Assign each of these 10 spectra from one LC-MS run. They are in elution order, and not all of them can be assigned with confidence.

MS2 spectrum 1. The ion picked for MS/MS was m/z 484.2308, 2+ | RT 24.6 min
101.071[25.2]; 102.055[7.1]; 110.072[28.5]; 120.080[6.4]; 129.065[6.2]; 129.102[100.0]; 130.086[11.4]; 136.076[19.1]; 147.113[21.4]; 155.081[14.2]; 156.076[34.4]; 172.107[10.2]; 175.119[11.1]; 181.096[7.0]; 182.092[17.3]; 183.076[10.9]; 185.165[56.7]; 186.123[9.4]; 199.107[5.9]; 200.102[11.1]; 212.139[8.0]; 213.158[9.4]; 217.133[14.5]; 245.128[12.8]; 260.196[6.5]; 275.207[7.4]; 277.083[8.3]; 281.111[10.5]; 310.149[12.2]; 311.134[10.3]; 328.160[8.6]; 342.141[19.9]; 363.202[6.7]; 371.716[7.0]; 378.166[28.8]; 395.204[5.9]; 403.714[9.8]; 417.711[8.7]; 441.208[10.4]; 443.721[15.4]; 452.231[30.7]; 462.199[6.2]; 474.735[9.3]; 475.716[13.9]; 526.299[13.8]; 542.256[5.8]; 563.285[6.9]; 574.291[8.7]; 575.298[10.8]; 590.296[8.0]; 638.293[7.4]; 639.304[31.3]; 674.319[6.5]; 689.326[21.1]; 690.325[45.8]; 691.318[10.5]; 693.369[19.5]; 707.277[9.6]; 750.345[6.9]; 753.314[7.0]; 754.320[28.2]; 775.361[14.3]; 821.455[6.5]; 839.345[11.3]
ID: KM(+15.99)EGKPFD
Chance of being right: 90%
Explained peaks: y2 (281.111); y3 (378.166); y5 (563.285); y7 (839.345); b4 (462.199); b5 (590.296); b7^2 (417.711); y6-18 (674.319); y7-64 (775.361); b2-64 (212.139); b5-64 (526.299); precursor-64^2 (452.231); precursor-17^2 (475.716); immonium E (102.055); immonium F (120.080)

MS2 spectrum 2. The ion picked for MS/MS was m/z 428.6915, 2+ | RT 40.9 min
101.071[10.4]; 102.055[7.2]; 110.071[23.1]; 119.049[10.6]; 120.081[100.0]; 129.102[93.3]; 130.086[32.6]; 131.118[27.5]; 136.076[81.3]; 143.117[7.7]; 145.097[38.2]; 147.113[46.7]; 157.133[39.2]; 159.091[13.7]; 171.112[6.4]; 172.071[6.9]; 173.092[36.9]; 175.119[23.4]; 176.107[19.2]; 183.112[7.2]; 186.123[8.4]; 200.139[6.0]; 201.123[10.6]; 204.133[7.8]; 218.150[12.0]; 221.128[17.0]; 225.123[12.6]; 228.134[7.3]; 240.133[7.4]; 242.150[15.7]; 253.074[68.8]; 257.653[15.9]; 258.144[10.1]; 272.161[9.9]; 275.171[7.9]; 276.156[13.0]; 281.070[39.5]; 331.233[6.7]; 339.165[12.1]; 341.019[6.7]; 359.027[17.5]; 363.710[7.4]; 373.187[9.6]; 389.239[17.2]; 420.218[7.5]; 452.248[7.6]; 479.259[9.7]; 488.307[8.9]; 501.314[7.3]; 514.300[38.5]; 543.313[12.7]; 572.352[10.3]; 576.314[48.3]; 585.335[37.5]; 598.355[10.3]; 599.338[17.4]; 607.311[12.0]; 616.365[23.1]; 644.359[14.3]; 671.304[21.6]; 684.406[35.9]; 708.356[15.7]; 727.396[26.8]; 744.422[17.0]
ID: C(+39.99)HPGFAGK
Chance of being right: 75%
Alternatives: none of these (confidence 25%)
Explained peaks: y1 (147.113); y2 (204.133); y3 (275.171); y5 (479.259); y5^2 (240.133); y6 (576.314); b2 (281.070); y1-18 (129.102); y1-17 (130.086); y2-18 (186.123); y3-17 (258.144); a2 (253.074); int(PGFA) (373.187); immonium H (110.071); immonium F (120.081)

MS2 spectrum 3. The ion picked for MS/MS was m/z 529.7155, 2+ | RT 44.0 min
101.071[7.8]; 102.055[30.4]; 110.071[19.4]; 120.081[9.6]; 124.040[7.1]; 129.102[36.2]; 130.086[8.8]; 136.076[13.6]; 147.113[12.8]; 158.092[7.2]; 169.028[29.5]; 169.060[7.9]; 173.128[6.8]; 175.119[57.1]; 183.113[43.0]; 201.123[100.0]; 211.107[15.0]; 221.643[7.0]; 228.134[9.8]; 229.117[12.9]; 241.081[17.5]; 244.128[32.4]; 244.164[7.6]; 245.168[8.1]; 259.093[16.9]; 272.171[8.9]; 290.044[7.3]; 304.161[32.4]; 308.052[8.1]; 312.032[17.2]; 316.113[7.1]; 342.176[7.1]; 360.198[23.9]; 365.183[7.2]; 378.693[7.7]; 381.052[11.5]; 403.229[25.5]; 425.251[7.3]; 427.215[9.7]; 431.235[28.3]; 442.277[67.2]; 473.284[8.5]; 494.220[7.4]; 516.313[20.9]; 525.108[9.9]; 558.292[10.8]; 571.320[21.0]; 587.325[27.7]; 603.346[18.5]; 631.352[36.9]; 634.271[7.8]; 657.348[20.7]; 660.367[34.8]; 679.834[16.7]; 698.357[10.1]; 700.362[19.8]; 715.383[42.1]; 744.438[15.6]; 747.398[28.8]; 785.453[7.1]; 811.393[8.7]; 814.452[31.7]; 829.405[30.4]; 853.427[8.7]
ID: C(+47.98)C(+57.02)SGSLVER
Chance of being right: 90%
Explained peaks: y1 (175.119); y2 (304.161); y3 (403.229); y4 (516.313); y5 (603.346); y6 (660.367); y7 (747.398); b2 (312.032); y1-17 (158.092); b3-18 (381.052); b5-18 (525.108); immonium E (102.055)

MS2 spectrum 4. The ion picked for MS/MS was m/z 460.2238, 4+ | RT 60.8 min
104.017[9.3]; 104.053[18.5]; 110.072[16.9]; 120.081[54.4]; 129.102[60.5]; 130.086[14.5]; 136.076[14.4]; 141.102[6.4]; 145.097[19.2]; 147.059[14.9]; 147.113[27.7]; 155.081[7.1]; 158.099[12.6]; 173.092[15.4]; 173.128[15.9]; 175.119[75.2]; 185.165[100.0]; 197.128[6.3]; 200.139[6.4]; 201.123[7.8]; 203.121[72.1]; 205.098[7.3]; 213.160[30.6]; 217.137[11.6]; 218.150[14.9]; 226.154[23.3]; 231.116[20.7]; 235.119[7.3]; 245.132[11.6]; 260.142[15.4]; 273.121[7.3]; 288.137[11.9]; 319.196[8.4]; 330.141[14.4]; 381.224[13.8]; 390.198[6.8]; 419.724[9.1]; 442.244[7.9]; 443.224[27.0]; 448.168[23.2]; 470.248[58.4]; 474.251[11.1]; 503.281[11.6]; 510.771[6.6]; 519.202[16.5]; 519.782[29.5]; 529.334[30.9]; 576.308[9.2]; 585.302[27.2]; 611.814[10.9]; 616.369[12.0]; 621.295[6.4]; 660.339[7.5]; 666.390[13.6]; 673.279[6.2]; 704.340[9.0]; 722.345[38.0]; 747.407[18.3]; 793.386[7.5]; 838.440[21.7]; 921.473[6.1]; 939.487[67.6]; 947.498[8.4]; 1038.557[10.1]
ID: C(+71.04)IC(+57.02)APGFAPKPDEPHK
Chance of being right: 70%
Alternatives: none of these (confidence 30%)
Explained peaks: y1 (147.113); y3 (381.224); y6 (722.345); y8 (947.498); y8^2 (474.251); y11^2 (611.814); y12^2 (660.339); b2 (288.137); b3 (448.168); b4 (519.202); b6 (673.279); y1-18 (129.102); y1-17 (130.086); y6-18 (704.340); a1 (147.059); a2 (260.142); immonium H (110.072); immonium F (120.081)

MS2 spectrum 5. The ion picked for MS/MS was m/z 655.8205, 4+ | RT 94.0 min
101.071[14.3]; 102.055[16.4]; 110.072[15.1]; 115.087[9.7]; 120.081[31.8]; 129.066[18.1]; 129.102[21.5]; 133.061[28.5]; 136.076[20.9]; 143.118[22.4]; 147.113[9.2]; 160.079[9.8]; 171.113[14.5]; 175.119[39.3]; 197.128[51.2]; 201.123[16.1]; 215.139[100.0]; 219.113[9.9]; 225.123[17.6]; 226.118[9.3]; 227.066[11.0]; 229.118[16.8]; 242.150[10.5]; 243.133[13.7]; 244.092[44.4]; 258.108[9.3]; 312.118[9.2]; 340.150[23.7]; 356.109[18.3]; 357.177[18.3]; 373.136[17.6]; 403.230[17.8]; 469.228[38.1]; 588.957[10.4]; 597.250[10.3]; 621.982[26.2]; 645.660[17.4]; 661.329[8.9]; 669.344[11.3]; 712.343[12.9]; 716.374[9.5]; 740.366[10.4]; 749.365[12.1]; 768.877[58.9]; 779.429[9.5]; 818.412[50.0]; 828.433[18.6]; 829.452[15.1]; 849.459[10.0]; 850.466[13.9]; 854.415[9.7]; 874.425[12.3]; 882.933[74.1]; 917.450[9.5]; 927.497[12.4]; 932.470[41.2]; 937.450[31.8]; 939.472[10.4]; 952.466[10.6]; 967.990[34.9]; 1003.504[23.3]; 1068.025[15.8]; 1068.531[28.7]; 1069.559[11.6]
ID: EIDQEAAVEVSQLRDPQH(+57.02)DLDR
Chance of being right: 60%
Alternatives: EIDQEAAVEVSQLRDPQHD(+57.02)LDR (confidence 15%); none of these (confidence 25%)
The peaks do not settle the modification site.
Explained peaks, assuming the first: y1 (175.119); y3 (403.230); y5 (712.343); y7 (937.450); y7^2 (469.228); y10^2 (661.329); y12^2 (768.877); y13^2 (818.412); y14^2 (882.933); y14^3 (588.957); y15^2 (932.470); y15^3 (621.982); y16^2 (967.990); y16^3 (645.660); y17^2 (1003.504); y17^3 (669.344); y18^2 (1068.025); b2 (243.133); y14-17^2 (874.425); b2-18 (225.123); b3-18 (340.150); b5-18 (597.250); a1 (102.055); a2 (215.139); int(AV-28) (143.118); int(AV) (171.113); int(ID-28) (201.123); int(PQ) (226.118); int(ID) (229.118); int(QL) (242.150); int(DQ) (244.092); int(QE) (258.108); int(IDQ) (357.177); int(DQE) (373.136); immonium Q (101.071); immonium H (110.072); y18^2 isotope (1068.531)

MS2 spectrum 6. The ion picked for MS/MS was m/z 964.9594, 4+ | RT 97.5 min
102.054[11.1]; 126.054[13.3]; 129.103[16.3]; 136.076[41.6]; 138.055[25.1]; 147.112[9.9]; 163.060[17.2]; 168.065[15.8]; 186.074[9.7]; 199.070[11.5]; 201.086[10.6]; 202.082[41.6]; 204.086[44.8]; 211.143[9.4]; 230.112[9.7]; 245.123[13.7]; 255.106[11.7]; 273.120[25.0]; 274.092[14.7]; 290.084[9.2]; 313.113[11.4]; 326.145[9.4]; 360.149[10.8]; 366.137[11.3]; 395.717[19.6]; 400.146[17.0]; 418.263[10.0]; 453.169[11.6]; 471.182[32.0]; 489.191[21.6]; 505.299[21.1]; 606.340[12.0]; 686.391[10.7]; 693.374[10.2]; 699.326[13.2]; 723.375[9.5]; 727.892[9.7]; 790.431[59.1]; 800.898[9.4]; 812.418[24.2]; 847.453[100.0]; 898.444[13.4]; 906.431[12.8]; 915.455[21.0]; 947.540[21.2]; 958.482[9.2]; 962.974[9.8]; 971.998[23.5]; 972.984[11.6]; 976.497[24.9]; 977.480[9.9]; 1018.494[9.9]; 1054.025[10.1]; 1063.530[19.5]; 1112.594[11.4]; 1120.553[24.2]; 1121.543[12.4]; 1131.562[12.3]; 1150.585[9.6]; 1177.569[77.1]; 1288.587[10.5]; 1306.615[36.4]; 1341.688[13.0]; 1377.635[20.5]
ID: SGGASEPLLPHQPSLETQLYC(+57.02)GRAEGGSEGPSTSGTLK picked at isotope +1
Chance of being right: 75%
Alternatives: SGGASEPLLPHQPSLETQ(+0.98)LYC(+57.02)GRAEGGSEGPSTSGTLK (confidence 10%); none of these (confidence 15%)
A deamidated peptide is hard to tell from a heavier isotope of the unmodified one.
Explained peaks, assuming the first: y1 (147.112); y4 (418.263); y5 (505.299); y6 (606.340); y7 (693.374); y8 (790.431); y8^2 (395.717); y9 (847.453); y10 (976.497); y11 (1063.530); y12 (1120.553); y13 (1177.569); y14 (1306.615); y15 (1377.635); b3 (202.082); b4 (273.120); b5 (360.149); b6 (489.191); b8 (699.326); b9 (812.418); b16^2 (800.898); b18^2 (915.455); b19^2 (971.998); y1-18 (129.103); y10-18 (958.482); y14-18 (1288.587); b4-18 (255.106); b6-18 (471.182); b19-18^2 (962.974); a4 (245.123); int(AE) (201.086); int(PL) (211.143); int(TQ) (230.112); immonium E (102.054); immonium Y (136.076)

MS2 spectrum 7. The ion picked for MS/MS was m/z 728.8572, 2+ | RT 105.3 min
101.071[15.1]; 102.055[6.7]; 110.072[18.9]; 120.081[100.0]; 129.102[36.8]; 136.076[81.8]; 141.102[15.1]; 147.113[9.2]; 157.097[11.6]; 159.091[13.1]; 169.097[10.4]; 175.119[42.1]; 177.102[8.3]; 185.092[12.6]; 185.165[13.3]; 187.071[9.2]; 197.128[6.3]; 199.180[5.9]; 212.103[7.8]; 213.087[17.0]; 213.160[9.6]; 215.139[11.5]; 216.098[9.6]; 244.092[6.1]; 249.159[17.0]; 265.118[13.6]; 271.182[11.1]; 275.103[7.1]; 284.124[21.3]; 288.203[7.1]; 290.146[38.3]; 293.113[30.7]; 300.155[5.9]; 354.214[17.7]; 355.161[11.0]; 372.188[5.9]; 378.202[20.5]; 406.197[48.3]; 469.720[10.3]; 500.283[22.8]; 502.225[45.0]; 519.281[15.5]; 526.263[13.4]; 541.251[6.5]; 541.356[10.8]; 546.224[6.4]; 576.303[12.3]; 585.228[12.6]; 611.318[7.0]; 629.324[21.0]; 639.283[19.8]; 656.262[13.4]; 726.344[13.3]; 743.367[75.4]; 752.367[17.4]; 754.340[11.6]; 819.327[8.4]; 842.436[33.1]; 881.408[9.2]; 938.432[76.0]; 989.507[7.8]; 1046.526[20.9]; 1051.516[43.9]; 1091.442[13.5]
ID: (+27.99)-TYIIGELHPDDR
Chance of being right: 90%
Explained peaks: y1 (175.119); y2 (290.146); y4 (502.225); y5 (639.283); y6 (752.367); y7 (881.408); y8 (938.432); y8^2 (469.720); y9 (1051.516); y9^2 (526.263); b2 (293.113); b3 (406.197); b4 (519.281); b5 (576.303); b2-18 (275.103); a1 (102.055); a2 (265.118); a3 (378.202); int(PD-28) (185.092); int(GE) (187.071); int(PD) (213.087); int(IGE) (300.155); immonium H (110.072); immonium Y (136.076)

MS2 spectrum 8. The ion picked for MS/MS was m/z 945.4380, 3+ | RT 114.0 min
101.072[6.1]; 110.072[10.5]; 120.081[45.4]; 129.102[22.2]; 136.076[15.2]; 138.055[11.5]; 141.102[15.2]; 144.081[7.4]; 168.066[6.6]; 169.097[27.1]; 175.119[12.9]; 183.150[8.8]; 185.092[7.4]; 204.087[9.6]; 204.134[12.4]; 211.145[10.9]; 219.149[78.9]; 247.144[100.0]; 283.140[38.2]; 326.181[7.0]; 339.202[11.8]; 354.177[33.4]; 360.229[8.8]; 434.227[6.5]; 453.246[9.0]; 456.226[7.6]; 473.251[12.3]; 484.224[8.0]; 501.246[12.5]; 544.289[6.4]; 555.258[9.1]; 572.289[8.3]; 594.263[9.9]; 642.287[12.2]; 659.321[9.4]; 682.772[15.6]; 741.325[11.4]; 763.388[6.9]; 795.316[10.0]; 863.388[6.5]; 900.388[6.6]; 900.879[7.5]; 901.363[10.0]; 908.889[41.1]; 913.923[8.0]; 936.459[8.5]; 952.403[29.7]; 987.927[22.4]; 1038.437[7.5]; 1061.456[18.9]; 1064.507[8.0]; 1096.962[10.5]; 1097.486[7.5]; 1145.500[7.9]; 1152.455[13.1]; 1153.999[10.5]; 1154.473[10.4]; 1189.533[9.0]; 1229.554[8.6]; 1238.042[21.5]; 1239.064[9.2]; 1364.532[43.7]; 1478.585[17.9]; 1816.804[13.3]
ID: FVLPANAFASPLQNPDNHC(+57.02)FC(+57.02)TEK(+57.02)
Chance of being right: 40%
Alternatives: FVLPANAFASPLQNPDNHC(+57.02)FC(+57.02)TE(+57.02)K (confidence 35%); none of these (confidence 25%)
The peaks do not settle the modification site.
Explained peaks, assuming the first: y1 (204.134); y3 (434.227); y4 (594.263); y5 (741.325); y6 (901.363); y8 (1152.455); y10 (1364.532); y10^2 (682.772); y11 (1478.585); y14 (1816.804); y14^2 (908.889); y15^2 (952.403); y16^2 (987.927); y17^2 (1061.456); y18^2 (1096.962); y19^2 (1153.999); y20^2 (1189.533); y21^2 (1238.042); y22^3 (863.388); b2 (247.144); b3 (360.229); y12-17^2 (795.316); y14-17^2 (900.388); y19-17^2 (1145.500); a2 (219.149); int(PA-28) (141.102); int(PA) (169.097); int(LP-28) (183.150); int(SP) (185.092); int(LP) (211.145); int(PAN) (283.140); int(PLQ) (339.202); int(PANA) (354.177); int(PLQN) (453.246); int(PANAF) (501.246); immonium Q (101.072); immonium H (110.072); immonium F (120.081)

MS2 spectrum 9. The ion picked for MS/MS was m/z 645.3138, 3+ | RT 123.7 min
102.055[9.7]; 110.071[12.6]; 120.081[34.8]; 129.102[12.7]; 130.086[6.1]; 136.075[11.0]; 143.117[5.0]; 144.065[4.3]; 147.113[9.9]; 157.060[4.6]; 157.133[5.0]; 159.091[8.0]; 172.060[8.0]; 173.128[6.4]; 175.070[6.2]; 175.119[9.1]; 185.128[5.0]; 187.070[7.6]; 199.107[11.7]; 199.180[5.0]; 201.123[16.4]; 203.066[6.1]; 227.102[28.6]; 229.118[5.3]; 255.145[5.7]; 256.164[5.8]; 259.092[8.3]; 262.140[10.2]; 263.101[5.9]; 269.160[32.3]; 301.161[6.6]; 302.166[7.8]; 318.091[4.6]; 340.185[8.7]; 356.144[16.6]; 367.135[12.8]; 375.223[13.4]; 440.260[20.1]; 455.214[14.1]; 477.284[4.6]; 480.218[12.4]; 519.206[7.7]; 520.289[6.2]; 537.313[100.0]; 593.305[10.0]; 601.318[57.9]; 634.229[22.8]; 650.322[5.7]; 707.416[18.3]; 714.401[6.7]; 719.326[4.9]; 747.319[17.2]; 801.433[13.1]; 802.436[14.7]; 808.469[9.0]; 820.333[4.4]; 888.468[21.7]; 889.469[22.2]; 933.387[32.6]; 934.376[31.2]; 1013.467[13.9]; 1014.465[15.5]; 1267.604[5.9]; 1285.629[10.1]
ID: PEEYDLADLSSLPEIDK
Chance of being right: 99%
Explained peaks: y1 (147.113); y2 (262.140); y3 (375.223); y5 (601.318); y5^2 (301.161); y6 (714.401); y7 (801.433); y8 (888.468); b2 (227.102); b3 (356.144); b4 (519.206); b5 (634.229); b6 (747.319); b8 (933.387); y1-18 (129.102); y1-17 (130.086); a2 (199.107); a6 (719.326); int(LPE) (340.185); int(PEID) (455.214); immonium E (102.055); immonium Y (136.075); y8 isotope (889.469)

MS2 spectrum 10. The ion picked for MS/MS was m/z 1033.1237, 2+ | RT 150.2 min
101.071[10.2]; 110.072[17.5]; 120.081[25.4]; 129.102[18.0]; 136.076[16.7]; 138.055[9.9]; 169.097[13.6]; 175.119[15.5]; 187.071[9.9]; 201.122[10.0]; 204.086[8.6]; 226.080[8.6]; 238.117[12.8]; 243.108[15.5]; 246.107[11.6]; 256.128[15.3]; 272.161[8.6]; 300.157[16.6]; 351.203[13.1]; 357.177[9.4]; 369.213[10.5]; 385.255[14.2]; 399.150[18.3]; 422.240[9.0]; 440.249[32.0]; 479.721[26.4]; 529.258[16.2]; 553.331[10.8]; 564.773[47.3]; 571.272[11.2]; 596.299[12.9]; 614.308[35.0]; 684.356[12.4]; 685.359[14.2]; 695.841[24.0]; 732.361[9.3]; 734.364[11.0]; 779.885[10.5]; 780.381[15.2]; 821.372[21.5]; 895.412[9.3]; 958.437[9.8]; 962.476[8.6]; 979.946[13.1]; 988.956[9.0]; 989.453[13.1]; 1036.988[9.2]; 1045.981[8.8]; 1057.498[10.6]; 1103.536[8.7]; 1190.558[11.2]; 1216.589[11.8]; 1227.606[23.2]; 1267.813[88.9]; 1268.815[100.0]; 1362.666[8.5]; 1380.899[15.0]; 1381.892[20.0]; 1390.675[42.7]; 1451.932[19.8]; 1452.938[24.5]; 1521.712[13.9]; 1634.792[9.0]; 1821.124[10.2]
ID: (+57.02)-STPASLALPFVLILTVPLR
Chance of being right: 35%
Alternatives: none of these (confidence 65%)
Explained peaks: y1 (175.119); y3 (385.255); y11 (1267.813); y12 (1380.899); y13 (1451.932); b2 (246.107); b6 (614.308); b7 (685.359); b6-18 (596.299); int(PAS-18) (238.117); int(PAS) (256.128); int(ASL) (272.161); int(TPAS) (357.177); int(PASL) (369.213); int(PASLA) (440.249); int(PASLAL) (553.331); immonium F (120.081); y11 isotope (1268.815); y12 isotope (1381.892); y13 isotope (1452.938)

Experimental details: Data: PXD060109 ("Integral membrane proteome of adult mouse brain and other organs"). organism=Mus musculus. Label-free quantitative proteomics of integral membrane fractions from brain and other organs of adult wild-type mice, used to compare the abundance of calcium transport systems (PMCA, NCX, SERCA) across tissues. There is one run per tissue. Experimental condition: genotype: wild type; material: lung; extract: integral membrane fraction (carbonate-extracted); time: adult. The enzyme used for digestion was trypsin.